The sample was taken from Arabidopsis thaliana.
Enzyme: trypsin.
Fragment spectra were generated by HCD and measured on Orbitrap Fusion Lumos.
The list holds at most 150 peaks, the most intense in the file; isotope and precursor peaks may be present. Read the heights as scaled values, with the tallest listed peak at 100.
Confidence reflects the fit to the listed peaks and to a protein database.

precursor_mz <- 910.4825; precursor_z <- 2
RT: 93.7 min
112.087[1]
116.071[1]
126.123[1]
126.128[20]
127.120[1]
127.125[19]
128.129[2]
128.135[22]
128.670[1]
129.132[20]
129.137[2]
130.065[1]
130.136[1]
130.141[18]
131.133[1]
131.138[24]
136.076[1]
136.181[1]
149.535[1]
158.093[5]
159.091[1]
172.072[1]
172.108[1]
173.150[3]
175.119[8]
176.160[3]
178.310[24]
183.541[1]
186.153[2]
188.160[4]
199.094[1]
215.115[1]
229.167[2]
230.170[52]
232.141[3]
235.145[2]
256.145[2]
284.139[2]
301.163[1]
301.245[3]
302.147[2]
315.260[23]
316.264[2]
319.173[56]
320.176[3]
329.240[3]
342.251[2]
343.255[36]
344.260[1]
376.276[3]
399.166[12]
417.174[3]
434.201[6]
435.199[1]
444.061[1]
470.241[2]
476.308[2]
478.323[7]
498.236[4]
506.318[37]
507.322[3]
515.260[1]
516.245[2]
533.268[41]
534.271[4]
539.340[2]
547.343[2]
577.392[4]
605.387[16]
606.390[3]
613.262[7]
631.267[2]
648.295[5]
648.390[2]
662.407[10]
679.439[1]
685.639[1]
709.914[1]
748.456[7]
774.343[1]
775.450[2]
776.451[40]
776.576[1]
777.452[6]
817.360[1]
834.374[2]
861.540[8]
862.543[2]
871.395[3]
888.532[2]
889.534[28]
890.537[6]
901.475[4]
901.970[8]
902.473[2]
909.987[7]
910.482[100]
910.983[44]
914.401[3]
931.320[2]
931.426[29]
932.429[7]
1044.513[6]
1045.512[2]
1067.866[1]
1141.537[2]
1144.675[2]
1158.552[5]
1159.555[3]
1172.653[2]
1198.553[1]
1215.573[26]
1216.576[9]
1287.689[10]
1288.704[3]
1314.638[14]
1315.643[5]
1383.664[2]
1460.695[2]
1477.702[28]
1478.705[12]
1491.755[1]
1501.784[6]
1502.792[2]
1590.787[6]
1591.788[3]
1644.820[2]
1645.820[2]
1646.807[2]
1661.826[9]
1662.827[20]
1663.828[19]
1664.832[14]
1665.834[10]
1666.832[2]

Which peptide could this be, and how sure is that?
[+229.1629]-IYVGNLPWDVDSGR [99%]

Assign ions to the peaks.
y1 (175.119); y2 (232.141); y3 (319.173); y4 (434.201); y5 (533.268); y6 (648.295); y7 (834.374); y8 (931.426); y9 (1044.513); y10 (1158.552); y11 (1215.573); y12 (1314.638); y13 (1477.702); b1 (343.255); b2 (506.318); b3 (605.387); b4 (662.407); b5 (776.451); b6 (889.534); b9 (1287.689); b11 (1501.784); y1-NH3 (158.093); y2-NH3 (215.115); y3-H2O (301.163); y3-NH3 (302.147); y4-NH3 (417.174); y5-H2O (515.260); y5-NH3 (516.245); y6-NH3 (631.267); y8-NH3 (914.401); y10-NH3 (1141.537); y11-NH3 (1198.553); a1 (315.260); a2 (478.323); a3 (577.392); a5 (748.456); a6 (861.540); precursor-H2O 2+ (901.475); precursor-NH3 2+ (901.970); precursor 2+ (910.482); int GN (172.072); int PW-CO (256.145); int PW (284.139); int PWD (399.166); int PWDV (498.236); int PWDVD (613.262); immonium R-NH3 (112.087); immonium Y (136.076); immonium W (159.091); cleaved tag (230.170); reporter (126.123); reporter (126.128); reporter (127.120); reporter (127.125); reporter (128.129); reporter (128.135); reporter (129.132); reporter (129.137); reporter (130.136); reporter (130.141); reporter (131.133); reporter (131.138); a1 13C (316.264); y3 13C (320.176); b1 13C (344.260); b2 13C (507.322); y5 13C (534.271); b3 13C (606.390); b5 13C (777.452); a6 13C (862.543); b6 13C (890.537); precursor-NH3 2+ 13C (902.473); precursor 2+ 13C (910.983); y8 13C (932.429); y9 13C (1045.512); y10 13C (1159.555); y11 13C (1216.576); b9 13C (1288.704); y12 13C (1315.643); y13 13C (1478.705); b11 13C (1502.792)

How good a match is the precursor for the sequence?
The theoretical m/z is 910.4806, which gives an error of +2.0 ppm.

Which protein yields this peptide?
RNA-binding protein CP31B, chloroplastic (CP31B, Q9FGS0), residues 209 to 222; it is shared, with other genes numbering 2.

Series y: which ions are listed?
y1, y2, y3, y4, y5, y6, y7, y8, y9, y10, y11, y12 and y13.

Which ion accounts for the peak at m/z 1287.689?
The ion b9 accounts for m/z 1287.689: the first 9 residues (IYVGNLPWD), charge 1+.